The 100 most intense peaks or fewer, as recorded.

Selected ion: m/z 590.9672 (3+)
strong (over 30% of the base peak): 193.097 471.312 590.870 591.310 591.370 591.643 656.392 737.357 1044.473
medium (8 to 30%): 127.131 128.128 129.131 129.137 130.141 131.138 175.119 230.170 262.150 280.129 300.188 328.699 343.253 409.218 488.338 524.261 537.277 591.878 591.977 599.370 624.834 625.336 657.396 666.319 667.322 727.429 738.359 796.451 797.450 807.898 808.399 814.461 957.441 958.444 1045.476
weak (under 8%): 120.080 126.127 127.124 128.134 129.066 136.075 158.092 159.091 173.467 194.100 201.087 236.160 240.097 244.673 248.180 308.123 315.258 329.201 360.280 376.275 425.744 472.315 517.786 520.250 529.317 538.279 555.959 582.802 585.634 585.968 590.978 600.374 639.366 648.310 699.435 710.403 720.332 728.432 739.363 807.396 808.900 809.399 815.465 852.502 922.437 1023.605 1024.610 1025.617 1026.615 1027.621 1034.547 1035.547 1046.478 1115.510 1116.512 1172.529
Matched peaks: no ion series assigned
Peptide: no peptide assigned

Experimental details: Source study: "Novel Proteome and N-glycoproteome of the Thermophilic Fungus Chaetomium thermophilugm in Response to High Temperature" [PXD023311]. Source species: Thermochaetoides thermophila. Digest: trypsin. Spectra from Q Exactive Plus, fragmentation method HCD.